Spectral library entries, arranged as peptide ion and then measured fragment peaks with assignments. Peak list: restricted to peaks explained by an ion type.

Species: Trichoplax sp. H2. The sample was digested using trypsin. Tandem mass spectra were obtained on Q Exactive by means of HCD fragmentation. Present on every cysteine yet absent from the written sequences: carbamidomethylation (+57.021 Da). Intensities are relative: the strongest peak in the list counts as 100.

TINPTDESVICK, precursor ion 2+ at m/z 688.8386
147.112 (3) (y1)
184.107 (3) (int NP-CO)
187.144 (100) (a2)
212.102 (3) (int NP)
215.139 (35) (b2)
228.135 (2) (int IN)
307.143 (7) (y2)
329.180 (10) (b3)
420.227 (7) (y3)
443.175 (3) (int PTDE)
524.753 (7) (y9++)
525.251 (8) (y9++ M+1)
581.763 (2) (y10++)
606.325 (4) (y5)
850.385 (3) (y7)
951.435 (3) (y8)
952.433 (3) (y8 M+1)
1048.493 (20) (y9)
1162.526 (7) (y10)
Match confidence: very strong, 99%

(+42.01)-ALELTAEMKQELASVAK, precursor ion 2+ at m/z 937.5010
129.102 (23) (y1-H2O)
130.086 (11) (y1-NH3)
147.112 (17) (y1)
157.133 (4) (int LA-CO)
185.129 (3) (int LA)
200.138 (3) (y2-H2O)
215.138 (5) (int LT)
218.150 (37) (y2)
227.138 (46) (b2)
243.133 (31) (int LE)
258.109 (3) (int QE)
317.217 (15) (y3)
356.181 (100) (b3)
356.218 (4) (int LEL)
404.248 (18) (y4)
469.266 (31) (b4)
475.286 (13) (y5)
552.303 (29) (b5-H2O)
570.311 (21) (b5)
588.371 (5) (y6)
623.339 (24) (b6-H2O)
641.352 (4) (b6)
643.817 (4) (b11++)
652.841 (4) (y12++)
703.368 (16) (y13++)
717.407 (12) (y7)
759.907 (22) (y14++)
770.391 (22) (b7)
815.426 (4) (y15-H2O++)
824.435 (7) (y15++)
828.432 (4) (y8-NH3)
845.469 (13) (y8)
880.970 (4) (y16++)
901.441 (6) (b8)
928.492 (15) (parent-H2O++)
973.565 (16) (y9)
1104.604 (23) (y10)
1157.583 (5) (b10)
1233.646 (21) (y11)
1286.634 (12) (b11)
1287.670 (4) (y12-NH3)
1304.689 (27) (y12)
1405.738 (29) (y13)
1518.818 (5) (y14)
Match confidence: very strong, 99%

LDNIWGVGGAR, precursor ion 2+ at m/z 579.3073
86.097 (100) (L/I immonium)
87.056 (14) (N immonium)
175.119 (5) (y1)
201.123 (6) (a2)
229.118 (15) (b2)
343.159 (21) (b3)
360.198 (6) (y4)
516.289 (28) (y6)
702.366 (41) (y7)
Match confidence: very strong, 99%